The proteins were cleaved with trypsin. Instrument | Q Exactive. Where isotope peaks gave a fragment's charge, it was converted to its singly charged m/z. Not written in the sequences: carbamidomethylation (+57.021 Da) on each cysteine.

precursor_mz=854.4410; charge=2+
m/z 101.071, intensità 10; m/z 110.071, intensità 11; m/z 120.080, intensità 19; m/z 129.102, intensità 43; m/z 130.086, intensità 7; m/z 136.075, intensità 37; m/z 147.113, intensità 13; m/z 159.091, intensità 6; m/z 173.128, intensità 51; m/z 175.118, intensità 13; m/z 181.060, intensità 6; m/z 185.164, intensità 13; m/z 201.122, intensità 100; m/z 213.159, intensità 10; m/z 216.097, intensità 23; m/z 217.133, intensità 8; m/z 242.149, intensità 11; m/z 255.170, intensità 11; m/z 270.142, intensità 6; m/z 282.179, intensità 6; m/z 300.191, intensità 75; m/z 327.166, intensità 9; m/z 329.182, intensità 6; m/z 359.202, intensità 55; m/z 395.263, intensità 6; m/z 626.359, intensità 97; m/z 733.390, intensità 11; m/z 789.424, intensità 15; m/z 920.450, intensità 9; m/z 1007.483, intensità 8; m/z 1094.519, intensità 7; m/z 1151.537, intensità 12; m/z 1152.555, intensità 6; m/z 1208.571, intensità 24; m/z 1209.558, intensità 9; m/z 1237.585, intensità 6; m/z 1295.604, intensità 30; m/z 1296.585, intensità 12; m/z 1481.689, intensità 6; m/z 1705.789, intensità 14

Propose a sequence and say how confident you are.
SIVLSGGSSMYPGLPSR
Probability correct: 0.99

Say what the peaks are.
136.08 [imm(Y)] | 173.13 [a2] | 175.12 [y1] | 185.16 [internal IV-CO] | 201.12 [b2] | 213.16 [internal IV] | 282.18 [b3-H2O] | 300.19 [b3] | 359.20 [y3] | 395.26 [b4-H2O] | 626.36 [y6] | 789.42 [y7] | 920.45 [y8] | 1007.48 [y9] | 1094.52 [y10] | 1151.54 [y11] | 1208.57 [y12] | 1295.60 [y13]

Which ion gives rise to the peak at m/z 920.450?
m/z 920.450 represents y8, namely the last 8 residues (MYPGLPSR), charge 1+.